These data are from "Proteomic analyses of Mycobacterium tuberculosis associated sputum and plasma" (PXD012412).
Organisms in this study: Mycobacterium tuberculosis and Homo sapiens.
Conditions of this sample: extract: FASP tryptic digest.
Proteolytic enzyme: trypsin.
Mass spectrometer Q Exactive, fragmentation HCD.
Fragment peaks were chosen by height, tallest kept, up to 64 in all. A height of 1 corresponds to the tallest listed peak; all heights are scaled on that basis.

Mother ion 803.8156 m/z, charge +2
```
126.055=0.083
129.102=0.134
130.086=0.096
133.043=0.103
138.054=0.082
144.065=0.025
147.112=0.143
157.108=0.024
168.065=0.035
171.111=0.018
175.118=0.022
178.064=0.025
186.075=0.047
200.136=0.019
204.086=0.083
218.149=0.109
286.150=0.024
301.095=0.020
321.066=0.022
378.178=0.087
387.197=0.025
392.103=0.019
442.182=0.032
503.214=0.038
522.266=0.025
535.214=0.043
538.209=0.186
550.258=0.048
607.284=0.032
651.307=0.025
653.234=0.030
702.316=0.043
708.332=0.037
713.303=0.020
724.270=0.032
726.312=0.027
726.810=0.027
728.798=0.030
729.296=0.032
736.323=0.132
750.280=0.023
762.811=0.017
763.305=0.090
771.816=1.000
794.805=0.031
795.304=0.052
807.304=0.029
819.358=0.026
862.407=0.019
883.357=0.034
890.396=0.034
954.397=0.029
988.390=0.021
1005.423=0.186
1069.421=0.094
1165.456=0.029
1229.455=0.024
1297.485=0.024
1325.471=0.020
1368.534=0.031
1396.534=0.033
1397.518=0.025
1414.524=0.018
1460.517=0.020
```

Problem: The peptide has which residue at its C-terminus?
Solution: Lysine, i.e. K.

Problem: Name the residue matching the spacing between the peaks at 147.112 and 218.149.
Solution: The two peaks differ by 71.037; this matches alanine (A), residue mass 71.037.

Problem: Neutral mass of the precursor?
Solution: A neutral mass of 1605.617 Da follows from (m/z − 1.00728) × 2.

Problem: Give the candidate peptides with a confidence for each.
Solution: RETYGEM[Oxidation]ADC[Carbamidomethyl]C[Carbamidomethyl]AK (confidence 99%)

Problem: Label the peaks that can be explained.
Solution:
mz,ion
771.816,p-64^2
538.209,y4
1005.423,b9-64
147.112,y1
129.102,y1-18
736.323,b6
218.149,y2
133.043,Imm-C(cam)
130.086,y1-17
1069.421,b9
378.178,y3
795.304,p-17^2
550.258,b4
535.214,b9^2
708.332,a6
890.396,b8-64
883.357,b7
442.182,b7^2
724.270,y6
607.284,b5
794.805,p-18^2
653.234,y5
954.397,b8
1165.456,b10-64
807.304,y7-64
819.358,b7-64
387.197,b3
522.266,a4
1229.455,b10
286.150,b2
1460.517,b12
200.136,y2-18
392.103,int(C[Carbamidomethyl]C[Carbamidomethyl]A)

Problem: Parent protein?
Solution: Albumin (ALB, P02768, Homo sapiens), residues 105 to 117.

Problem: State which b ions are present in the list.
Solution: b2, b3, b4, b5, b6, b7, b8, b9, b10 and b12.

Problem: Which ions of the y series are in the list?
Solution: y1, y2, y3, y4, y5 and y6.